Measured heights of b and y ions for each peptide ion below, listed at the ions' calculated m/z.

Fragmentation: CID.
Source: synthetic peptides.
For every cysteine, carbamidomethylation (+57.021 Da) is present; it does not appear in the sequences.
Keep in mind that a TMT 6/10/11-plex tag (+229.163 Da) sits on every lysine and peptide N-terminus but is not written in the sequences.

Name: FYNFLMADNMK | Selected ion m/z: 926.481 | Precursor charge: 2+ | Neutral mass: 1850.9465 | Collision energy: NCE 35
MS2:
376.276   23 y1
377.239   23 b1
507.316   12 y2
540.302   19 b2
621.359   100 y3
654.345   35 b3
656.833   2 y9^2
736.386   25 y4
801.413   49 b4
807.423   41 y5
914.497   30 b5
938.464   35 y6
1045.538   36 b6
1051.548   35 y7
1116.575   18 b7
1198.616   23 y8
1231.602   80 b8
1312.659   22 y9
1345.645   10 b9
1475.722   23 y10
1476.685   21 b10

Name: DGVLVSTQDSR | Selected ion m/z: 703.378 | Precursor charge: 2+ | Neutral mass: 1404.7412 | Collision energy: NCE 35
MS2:
262.151   68 y2
345.197   20 b1
377.178   1 y3
402.219   10 b2
501.287   29 b3
502.772   5 y9^2
505.237   2 y4
606.284   4 y5
614.371   41 b4
693.316   13 y6
713.440   28 b5
792.385   15 y7
800.472   11 b6
901.519   5 b7
905.469   24 y8
1004.537   3 y9
1029.578   6 b8
1061.559   27 y10
1144.605   100 b9
1231.637   4 b10

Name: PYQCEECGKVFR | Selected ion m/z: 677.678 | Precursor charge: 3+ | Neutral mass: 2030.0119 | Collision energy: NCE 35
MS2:
322.187   5 y2
389.760   3 y4^2
418.271   7 y5^2
421.256   4 y3
490.286   20 b2
498.287   42 y6^2
562.808   66 y7^2
618.345   34 b3
627.329   9 y8^2
707.344   17 y9^2
771.374   14 y10^2
778.514   15 y4
805.889   57 b9^2
835.535   7 y5
852.905   21 y11^2
855.423   52 b10^2
907.418   41 b5
928.957   100 b11^2
995.566   7 y6
1036.461   30 b6
1124.608   5 y7
1196.491   3 b7
1253.651   3 y8
1413.682   3 y9
1704.804   2 y11

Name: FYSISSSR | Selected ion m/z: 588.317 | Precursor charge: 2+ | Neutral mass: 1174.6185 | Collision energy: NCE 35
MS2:
175.119   15 y1
262.151   5 y2
318.669   2 y6^2
349.183   34 y3
377.239   50 b1
400.201   1 y7^2
436.215   14 y4
540.302   38 b2
549.299   33 y5
627.334   39 b3
636.331   46 y6
740.418   67 b4
799.394   100 y7
827.450   62 b5
914.482   25 b6
1001.514   34 b7

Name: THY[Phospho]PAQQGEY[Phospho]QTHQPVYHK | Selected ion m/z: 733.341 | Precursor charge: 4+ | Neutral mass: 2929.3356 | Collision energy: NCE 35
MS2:
257.171   4 y2^2
331.218   3 b1
338.703   8 y3^2
356.157   9 b3^2
376.276   19 y1
388.237   1 y4^2
404.683   3 b4^2
436.763   32 y5^2
440.202   27 b5^2
456.252   1 y9^3
468.277   16 b2
500.793   2 y6^2
504.231   47 b6^2
513.335   32 y2
537.262   8 y10^3
568.260   53 b7^2
569.322   26 y7^2
580.277   4 y11^3
596.771   11 b8^2
599.284   26 y12^3
619.846   13 y8^2
641.970   4 y13^3
644.262   9 b13^3
661.292   22 b9^2
676.398   44 y3
683.875   7 y9^2
684.656   19 y14^3
686.948   47 b14^3
708.335   3 y15^3
711.306   49 b3
719.299   4 b15^3
740.686   3 y16^3
752.322   12 b16^3
775.466   5 y4
782.807   8 b10^2
805.390   33 y10^2
806.677   10 b17^3
808.359   2 b4
821.696   17 y17^3
846.837   11 b11^2
852.363   10 b18^3
867.382   4 y18^3
869.911   13 y11^2
872.519   58 y5
879.396   25 b5
897.360   5 b12^2
898.422   100 y12^2
962.451   3 y13^2
965.890   6 b13^2
1000.578   3 y6
1007.455   18 b6
1026.480   2 y14^2
1029.919   15 b14^2
1061.999   4 y15^2
1110.526   4 y16^2
1127.980   5 b16^2
1135.514   5 b7
1137.637   2 y7
1192.535   1 b8
1209.511   5 b17^2
1232.040   1 y17^2

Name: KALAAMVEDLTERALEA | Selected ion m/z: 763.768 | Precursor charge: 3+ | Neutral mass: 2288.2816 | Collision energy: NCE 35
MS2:
280.164   6 y5^2
294.218   6 b1^2
329.736   14 b2^2
386.278   33 b3^2
421.797   47 b4^2
457.315   83 b5^2
509.264   14 y9^2
522.836   67 b6^2
559.320   14 y5
572.370   42 b7^2
587.428   3 b1
636.891   42 b8^2
658.465   6 b2
688.362   11 y6
694.405   100 b9^2
750.947   6 b10^2
771.549   6 b3
789.410   28 y7
801.470   14 b11^2
842.586   8 b4
865.992   11 b12^2
902.494   42 y8
913.624   14 b5
944.042   22 b13^2
979.561   22 b14^2
1017.521   28 y9
1036.103   92 b15^2
1044.664   8 b6
1100.624   6 b16^2
1143.732   3 b7
1146.564   36 y10
1245.632   19 y11
1376.673   8 y12
1447.710   6 y13
1518.747   6 y14

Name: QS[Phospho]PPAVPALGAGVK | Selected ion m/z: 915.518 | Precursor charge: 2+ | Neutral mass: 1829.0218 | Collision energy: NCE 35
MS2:
358.229   5 b1
376.276   13 y1
475.344   6 y2
525.227   10 b2
532.366   3 y3
603.403   2 y4
653.408   4 y12^2
660.424   5 y5
773.508   5 y6
790.370   2 b5
844.545   2 y7
889.438   13 b6
941.598   29 y8
1040.667   4 y9
1057.528   3 b8
1111.704   3 y10
1170.612   2 b9
1208.756   2 y11
1298.671   1 b11
1305.809   100 y12
1355.692   2 b12
1454.761   7 b13

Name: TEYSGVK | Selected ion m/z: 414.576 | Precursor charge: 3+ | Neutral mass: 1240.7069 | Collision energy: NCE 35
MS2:
238.176   1 y2^2
266.686   1 y3^2
310.202   6 y4^2
376.276   100 y1
391.734   1 y5^2
475.344   33 y2
532.366   23 y3
619.398   13 y4
623.324   7 b3

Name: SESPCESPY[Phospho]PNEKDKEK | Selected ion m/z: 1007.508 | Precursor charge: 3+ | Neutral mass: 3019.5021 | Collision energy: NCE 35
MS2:
376.276   10 y1
431.792   15 y3^2
446.245   10 b2
489.305   1 y4^2
505.318   6 y2
533.277   10 b3
630.330   2 b4
667.934   11 y5^2
732.455   12 y6^2
789.477   5 y7^2
790.360   7 b5
838.003   34 y8^2
862.576   37 y3
919.403   33 b6
959.518   100 y9^2
977.603   44 y4
1022.460   2 b13^2
1051.561   19 y11^2
1079.974   28 b14^2
1103.488   2 b8
1196.097   9 y13^2
1244.624   14 y14^2
1258.603   6 b15^2
1288.140   7 y15^2
1323.124   9 b16^2
1334.861   8 y5
1346.517   4 b9
1352.661   12 y16^2
1443.570   1 b10
1463.904   1 y6
1557.613   3 b11
1674.999   4 y8
1686.656   2 b12

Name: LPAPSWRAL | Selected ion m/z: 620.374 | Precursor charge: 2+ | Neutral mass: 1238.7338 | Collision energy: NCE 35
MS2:
343.254   30 b1
511.344   8 b3
519.308   16 b7^2
554.827   4 b8^2
695.429   5 b5
729.404   6 y6
800.441   1 y7
881.508   2 b6
897.494   100 y8